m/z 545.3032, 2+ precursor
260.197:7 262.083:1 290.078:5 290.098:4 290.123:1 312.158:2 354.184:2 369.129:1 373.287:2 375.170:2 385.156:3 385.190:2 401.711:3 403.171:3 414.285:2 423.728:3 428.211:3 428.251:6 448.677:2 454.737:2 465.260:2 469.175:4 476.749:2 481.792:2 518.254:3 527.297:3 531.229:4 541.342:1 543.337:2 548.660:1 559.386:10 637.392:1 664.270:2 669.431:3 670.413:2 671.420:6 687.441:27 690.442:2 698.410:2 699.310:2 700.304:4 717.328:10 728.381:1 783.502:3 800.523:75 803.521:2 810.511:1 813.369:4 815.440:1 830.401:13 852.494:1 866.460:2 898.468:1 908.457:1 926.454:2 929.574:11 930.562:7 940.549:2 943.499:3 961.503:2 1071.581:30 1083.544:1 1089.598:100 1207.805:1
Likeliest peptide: C(+57.02)EIQK(+58.01)ILK, probability 75%
Matched peaks:
260.197	y2
262.083	a2
290.078	b2
373.287	y3
375.170	a3
385.156	b3-H2O
403.171	b3
428.251	internal-IQK(+58.01)
531.229	b4
559.386	y4
670.413	y5-NH3
687.441	y5
699.310	b5-H2O
700.304	b5-NH3
717.328	b5
783.502	y6-NH3
800.523	y6
813.369	b6-NH3
830.401	b6
926.454	b7-NH3
929.574	y7
943.499	b7
1089.598	p

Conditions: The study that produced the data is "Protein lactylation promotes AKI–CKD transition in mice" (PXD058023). Species of origin: Mus musculus. The sample: material: kidney. Digestion: trypsin. Instrument for these spectra: timsTOF Pro. Multiply charged fragments may be listed at their singly charged m/z, since the data were charge-deconvoluted.